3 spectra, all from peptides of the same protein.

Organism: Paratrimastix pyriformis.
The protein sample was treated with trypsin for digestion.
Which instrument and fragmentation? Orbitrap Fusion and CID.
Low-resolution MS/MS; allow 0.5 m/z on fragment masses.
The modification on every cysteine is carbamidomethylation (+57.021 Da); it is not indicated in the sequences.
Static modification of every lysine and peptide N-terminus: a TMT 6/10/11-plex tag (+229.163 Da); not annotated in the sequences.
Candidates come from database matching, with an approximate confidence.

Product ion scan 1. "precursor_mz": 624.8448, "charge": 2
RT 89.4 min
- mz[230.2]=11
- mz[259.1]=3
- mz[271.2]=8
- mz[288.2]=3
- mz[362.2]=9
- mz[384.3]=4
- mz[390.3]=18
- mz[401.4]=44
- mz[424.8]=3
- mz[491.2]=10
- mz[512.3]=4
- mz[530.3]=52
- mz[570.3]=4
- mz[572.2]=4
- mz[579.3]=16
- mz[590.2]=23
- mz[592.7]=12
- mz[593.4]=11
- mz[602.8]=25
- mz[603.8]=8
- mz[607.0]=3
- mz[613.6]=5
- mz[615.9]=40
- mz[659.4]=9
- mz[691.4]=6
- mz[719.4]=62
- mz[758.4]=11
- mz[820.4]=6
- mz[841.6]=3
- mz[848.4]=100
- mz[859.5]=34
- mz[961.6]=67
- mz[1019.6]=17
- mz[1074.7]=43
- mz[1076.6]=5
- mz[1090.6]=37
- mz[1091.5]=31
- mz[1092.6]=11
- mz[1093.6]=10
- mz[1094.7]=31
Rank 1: CTVEELLR
Confidence in the match: very high
Runners-up: none in contention
What each peak is:
- y2 +LR, 288.2
- y3 +L, 401.4
- y4 +E, 530.3
- y5 +E, 659.4
- y6 +V, 758.4
- y7 +T, 859.5
- b1 +C, 390.3
- b2 +T, 491.2
- b3 +V, 590.2
- b4 +E, 719.4
- b5 +E, 848.4
- b6 +L, 961.6
- b7 +L, 1074.7
- y2-NH3, 271.2
- y3-NH3, 384.3
- y4-H2O, 512.3
- y7-H2O, 841.6
- b3-H2O, 572.2
- a1, 362.2
- a4, 691.4
- a5, 820.4
- prec-H2O++, 615.9

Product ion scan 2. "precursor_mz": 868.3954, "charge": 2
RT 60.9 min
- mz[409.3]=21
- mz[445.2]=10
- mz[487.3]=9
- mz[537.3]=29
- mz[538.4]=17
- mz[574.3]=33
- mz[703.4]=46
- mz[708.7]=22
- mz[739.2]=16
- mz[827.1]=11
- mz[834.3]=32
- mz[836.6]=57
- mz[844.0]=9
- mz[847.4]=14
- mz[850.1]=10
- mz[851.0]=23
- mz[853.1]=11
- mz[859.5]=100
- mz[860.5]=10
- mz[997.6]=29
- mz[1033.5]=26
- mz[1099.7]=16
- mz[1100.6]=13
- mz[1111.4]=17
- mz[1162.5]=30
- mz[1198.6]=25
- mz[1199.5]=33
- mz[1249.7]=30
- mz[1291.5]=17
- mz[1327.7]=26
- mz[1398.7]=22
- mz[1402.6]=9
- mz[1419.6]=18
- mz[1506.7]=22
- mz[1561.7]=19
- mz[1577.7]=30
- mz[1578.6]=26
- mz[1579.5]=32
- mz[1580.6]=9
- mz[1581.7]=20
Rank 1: SQEEMYNSEAYR
Confidence in the match: very high
Runners-up: none in contention
What each peak is:
- y3 +AYR, 409.3
- y4 +E, 538.4
- y8, 1033.5
- y9 +E, 1162.5
- y10 +E, 1291.5
- y11 +Q, 1419.6
- b2 +SQ, 445.2
- b3 +E, 574.3
- b4 +E, 703.4
- b5 +M, 834.3
- b6 +Y, 997.6
- b7 +N, 1111.4
- b8 +S, 1198.6
- b9 +E, 1327.7
- b10 +A, 1398.7
- b11 +Y, 1561.7
- y11-NH3, 1402.6
- prec-H2O++, 859.5

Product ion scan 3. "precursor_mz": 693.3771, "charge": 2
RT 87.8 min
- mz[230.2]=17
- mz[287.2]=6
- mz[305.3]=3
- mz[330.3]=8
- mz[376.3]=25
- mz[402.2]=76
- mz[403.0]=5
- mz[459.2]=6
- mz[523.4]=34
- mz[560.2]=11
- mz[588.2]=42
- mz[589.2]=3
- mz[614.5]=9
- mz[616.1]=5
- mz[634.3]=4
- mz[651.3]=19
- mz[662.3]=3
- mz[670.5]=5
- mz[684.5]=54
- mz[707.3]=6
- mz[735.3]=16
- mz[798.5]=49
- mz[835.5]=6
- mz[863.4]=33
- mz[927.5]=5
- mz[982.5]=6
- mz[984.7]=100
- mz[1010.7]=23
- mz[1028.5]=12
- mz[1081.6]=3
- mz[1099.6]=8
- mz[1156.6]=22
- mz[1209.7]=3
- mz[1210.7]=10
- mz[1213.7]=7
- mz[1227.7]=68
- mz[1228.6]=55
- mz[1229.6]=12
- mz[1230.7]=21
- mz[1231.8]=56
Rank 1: GDGEFQFK
Confidence in the match: very high
Runners-up: none in contention
What each peak is:
- y1 +K, 376.3
- y2 +F, 523.4
- y3 +Q, 651.3
- y4 +F, 798.5
- y5 +E, 927.5
- y6 +G, 984.7
- y7 +D, 1099.6
- b1 +G, 287.2
- b2 +D, 402.2
- b3 +G, 459.2
- b4 +E, 588.2
- b5 +F, 735.3
- b6 +Q, 863.4
- b7 +F, 1010.7
- y3-NH3, 634.3
- y7-H2O, 1081.6
- a4, 560.2
- a5, 707.3
- a6, 835.5
- a7, 982.5
- prec-H2O++, 684.5
- b2 13C, 403.0
- b4 13C, 589.2

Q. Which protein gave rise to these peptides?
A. 4-alpha-glucanotransferase (PAPYR_1866, A0ABQ8UTR8).

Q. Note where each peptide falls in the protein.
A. GDGEFQFK (706-713), SQEEMYNSEAYR (901-912), CTVEELLR (999-1006).

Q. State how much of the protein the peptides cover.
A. Coverage 3% (28/1027 residues).